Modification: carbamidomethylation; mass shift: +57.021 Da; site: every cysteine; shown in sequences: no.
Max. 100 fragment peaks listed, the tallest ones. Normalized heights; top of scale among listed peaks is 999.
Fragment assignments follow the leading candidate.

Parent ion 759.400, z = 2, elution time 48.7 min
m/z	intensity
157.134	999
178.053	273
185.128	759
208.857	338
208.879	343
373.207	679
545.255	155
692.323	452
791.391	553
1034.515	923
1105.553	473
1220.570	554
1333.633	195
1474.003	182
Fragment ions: 373.207: y3, 545.255: y5, 692.323: y6, 791.391: y7, 1034.515: y10, 1105.553: y11, 1220.570: y12, 185.128: b2, 157.134: a2
Interpretation: ALLDAGSVVFGDPEK
Assignment confidence: 0.99
Monoisotopic mass: 1516.7773 Da; Explained intensity: 81%; Backbone bonds with an ion: 8 of 14; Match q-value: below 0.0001; Observed mass: 1516.785 Da; Stretches of unproven order: A1-L2, G6-V8, G11-D12, P13-K15

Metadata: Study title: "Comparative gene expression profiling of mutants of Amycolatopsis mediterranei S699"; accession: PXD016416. Organism of origin: Amycolatopsis mediterranei S699. Sample conditions: material: cells. Cleavage enzyme: trypsin. Instrument = Q Exactive.